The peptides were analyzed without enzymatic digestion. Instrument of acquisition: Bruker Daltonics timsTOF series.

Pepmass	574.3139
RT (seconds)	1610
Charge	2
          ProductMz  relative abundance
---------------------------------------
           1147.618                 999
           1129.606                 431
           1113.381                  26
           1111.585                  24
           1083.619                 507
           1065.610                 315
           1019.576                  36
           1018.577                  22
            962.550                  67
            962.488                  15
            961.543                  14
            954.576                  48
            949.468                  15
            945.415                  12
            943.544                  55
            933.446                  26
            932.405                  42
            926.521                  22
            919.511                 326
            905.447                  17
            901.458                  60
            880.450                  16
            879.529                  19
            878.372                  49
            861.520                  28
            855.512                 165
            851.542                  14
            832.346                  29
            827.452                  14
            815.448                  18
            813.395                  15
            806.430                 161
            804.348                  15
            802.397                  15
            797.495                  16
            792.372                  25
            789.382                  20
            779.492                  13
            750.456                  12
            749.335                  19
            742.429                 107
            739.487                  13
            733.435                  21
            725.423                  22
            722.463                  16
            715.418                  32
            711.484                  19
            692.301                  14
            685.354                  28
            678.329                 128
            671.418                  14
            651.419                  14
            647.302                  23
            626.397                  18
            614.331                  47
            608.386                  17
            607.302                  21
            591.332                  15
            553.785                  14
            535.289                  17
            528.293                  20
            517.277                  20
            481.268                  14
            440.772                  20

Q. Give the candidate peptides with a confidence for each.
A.
#1 EVLKRLGM(ox)W (prob. 99%)

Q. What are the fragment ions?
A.
* 678.33 = y5
* 806.43 = y6 +K
* 919.51 = y7 +L
* 1018.58 = y8 +V
* 626.40 = b5
* 739.49 = b6 +L
* 943.54 = b8 +GM(ox)
* 614.33 = y5-CH4SO
* 742.43 = y6-CH4SO
* 789.38 = y6-NH3
* 855.51 = y7-CH4SO
* 954.58 = y8-CH4SO
* 608.39 = b5-H2O
* 722.46 = b6-NH3
* 779.49 = b7-NH3
* 879.53 = b8-CH4SO
* 926.52 = b8-NH3
* 711.48 = a6
* 1147.62 = parent

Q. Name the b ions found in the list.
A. b5, b6 and b8.